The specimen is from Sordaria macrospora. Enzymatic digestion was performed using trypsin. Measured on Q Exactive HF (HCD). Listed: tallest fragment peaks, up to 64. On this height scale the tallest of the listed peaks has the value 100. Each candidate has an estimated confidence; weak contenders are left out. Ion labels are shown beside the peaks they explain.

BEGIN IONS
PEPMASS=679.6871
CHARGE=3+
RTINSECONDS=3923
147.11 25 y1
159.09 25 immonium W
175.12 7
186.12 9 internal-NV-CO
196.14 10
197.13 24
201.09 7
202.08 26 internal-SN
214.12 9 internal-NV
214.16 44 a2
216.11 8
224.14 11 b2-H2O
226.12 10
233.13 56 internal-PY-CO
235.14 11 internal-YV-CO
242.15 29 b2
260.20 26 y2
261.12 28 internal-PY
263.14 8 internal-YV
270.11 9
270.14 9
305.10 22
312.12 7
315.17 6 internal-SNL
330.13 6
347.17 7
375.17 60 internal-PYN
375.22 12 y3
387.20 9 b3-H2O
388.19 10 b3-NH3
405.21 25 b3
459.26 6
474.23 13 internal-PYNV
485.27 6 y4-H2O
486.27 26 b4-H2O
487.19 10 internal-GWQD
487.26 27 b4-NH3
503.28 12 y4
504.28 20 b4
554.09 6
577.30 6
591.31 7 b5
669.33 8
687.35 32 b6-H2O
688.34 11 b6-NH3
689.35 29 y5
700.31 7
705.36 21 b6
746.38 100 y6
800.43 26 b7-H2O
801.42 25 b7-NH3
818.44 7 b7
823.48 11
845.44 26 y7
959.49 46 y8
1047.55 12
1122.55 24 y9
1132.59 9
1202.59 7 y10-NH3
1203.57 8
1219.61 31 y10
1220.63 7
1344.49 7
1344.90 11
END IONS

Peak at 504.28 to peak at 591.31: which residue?
Peak-to-peak difference 87.03; matches serine (S), residue mass 87.03.

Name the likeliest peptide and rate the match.
QIYVSNLPYNVGWQDLK (almost certain)

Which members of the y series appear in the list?
y1, y2, y3, y4, y5, y6, y7, y8, y9 and y10.

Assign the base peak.
For m/z 746.38, the assignment is y6: the last 6 residues (GWQDLK), charge 1+.